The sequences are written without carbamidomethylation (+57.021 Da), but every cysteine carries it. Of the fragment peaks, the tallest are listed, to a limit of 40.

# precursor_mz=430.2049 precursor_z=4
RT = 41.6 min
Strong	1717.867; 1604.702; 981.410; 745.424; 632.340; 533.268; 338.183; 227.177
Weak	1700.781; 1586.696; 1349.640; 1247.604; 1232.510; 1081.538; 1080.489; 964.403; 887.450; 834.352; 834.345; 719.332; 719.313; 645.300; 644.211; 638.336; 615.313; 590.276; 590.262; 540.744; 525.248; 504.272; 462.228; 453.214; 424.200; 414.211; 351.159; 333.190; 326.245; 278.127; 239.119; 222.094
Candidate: ITHTGQVFDEHDYR
Est. probability: 0.99
PTMs: none | Chemical formula: C75H108N22O25 | Calculated mass: 1716.7856 Da | Precursor error: +2.8 ppm | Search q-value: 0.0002 | Neutral mass: 1716.790 Da
Peak assignments: 338.183: y2 | 351.159: y5-H2O^2 | 453.214: y3 | 540.744: y8^2 | 590.262: y4 | 638.336: b6 | 719.313: y5 | 834.345: y6 | 981.410: y7 | 1080.489: y8 | 1247.604: b11-H2O | 1586.696: y13-H2O | 1604.702: y13

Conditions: The sample was sourced from Xenopus laevis. The sample was digested using trypsin. The measurements were made on TripleTOF 4600.